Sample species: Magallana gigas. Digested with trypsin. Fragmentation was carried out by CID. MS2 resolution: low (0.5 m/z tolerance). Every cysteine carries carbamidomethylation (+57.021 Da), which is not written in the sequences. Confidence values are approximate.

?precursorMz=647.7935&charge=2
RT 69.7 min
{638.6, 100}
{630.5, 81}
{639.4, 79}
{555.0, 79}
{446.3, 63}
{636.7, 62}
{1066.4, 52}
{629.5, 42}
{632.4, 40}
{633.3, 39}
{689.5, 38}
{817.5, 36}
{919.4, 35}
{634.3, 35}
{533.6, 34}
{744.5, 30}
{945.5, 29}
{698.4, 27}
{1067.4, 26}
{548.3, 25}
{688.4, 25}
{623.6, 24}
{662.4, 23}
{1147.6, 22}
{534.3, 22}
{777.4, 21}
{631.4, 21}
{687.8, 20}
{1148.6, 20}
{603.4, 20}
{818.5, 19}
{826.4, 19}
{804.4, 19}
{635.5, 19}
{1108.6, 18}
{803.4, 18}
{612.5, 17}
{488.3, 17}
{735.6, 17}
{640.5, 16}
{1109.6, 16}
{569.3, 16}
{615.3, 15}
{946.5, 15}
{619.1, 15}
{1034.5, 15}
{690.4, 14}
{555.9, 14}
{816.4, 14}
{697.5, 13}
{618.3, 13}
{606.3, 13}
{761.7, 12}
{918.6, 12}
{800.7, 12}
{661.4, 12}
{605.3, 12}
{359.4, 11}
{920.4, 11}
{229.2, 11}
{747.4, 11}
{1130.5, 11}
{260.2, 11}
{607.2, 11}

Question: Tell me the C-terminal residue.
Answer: Lysine, written K.

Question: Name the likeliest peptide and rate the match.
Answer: VEFGDDLEENK, probability 99%

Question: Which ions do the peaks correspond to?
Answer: 632.4 = y5 | 747.4 = y6 | 919.4 = y8 | 1066.4 = y9 | 533.6 = y9^2+ | 229.2 = b2 | 548.3 = b5 | 1034.5 = b9 | 615.3 = y5-NH3 | 1130.5 = b10-H2O | 638.6 = prec-H2O^2+ | 920.4 = y8 13C | 1067.4 = y9 13C

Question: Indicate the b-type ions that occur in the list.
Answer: b2, b5 and b9.